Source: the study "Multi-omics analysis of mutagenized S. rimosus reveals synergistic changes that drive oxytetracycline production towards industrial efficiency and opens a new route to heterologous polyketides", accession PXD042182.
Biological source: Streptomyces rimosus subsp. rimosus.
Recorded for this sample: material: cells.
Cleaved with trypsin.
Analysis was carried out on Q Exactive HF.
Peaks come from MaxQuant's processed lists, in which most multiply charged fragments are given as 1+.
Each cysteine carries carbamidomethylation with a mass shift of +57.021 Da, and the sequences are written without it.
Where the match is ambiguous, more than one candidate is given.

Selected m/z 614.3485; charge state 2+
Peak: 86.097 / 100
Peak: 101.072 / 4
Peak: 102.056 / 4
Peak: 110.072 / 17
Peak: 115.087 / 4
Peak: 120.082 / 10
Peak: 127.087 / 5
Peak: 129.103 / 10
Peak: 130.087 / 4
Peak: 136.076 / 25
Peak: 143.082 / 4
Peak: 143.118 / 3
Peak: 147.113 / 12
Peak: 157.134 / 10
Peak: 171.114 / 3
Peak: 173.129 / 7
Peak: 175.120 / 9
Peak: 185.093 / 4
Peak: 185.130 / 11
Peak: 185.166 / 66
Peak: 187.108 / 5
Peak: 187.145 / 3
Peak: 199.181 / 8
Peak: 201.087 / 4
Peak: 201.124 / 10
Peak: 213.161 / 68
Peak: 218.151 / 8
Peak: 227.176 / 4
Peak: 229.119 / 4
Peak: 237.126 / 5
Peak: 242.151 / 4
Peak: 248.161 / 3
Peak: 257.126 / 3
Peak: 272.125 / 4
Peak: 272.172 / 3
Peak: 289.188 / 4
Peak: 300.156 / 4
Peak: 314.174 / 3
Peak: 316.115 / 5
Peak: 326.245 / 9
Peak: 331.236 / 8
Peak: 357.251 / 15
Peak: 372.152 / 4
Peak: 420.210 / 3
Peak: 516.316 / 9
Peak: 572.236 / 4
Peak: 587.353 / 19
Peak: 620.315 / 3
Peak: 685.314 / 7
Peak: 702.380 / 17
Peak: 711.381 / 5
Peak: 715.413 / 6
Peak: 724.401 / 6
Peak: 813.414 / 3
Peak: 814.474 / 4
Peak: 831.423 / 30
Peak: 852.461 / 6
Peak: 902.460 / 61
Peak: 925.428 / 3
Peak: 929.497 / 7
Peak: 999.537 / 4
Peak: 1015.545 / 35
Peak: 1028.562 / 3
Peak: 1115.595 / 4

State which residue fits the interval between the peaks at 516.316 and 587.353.
Observed difference: 71.037. Matching residue: alanine (A). Residue mass: 71.037.

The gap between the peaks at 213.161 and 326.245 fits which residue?
With a residue mass of 113.084, leucine or isoleucine (L/I) matches the gap of 113.084.

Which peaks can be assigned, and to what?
{"y1": 147.113, "y2": 218.151, "y3": 331.236, "y5": 516.316, "y6": 587.353, "y7": 702.380, "y8": 831.423, "y9": 902.460, "y10": 1015.545, "b2": 213.161, "b3": 326.245, "y1-H2O": 129.103, "y1-NH3": 130.087, "y2-NH3": 201.124, "y8-H2O": 813.414, "a2": 185.166, "int IA-CO": 157.134, "int IA": 185.130, "int LI-CO": 199.181, "int AE": 201.087, "int LI": 227.176, "int QL": 242.151, "int AGQ": 257.126, "int IAE": 314.174, "int AED": 316.115, "int DAGQ": 372.152, "immonium L/I": 86.097, "immonium Q": 101.072, "immonium E": 102.056}

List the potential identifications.
VLIAEDAGQLAK
Match confidence: 99%

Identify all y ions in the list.
y1, y2, y3, y5, y6, y7, y8, y9 and y10.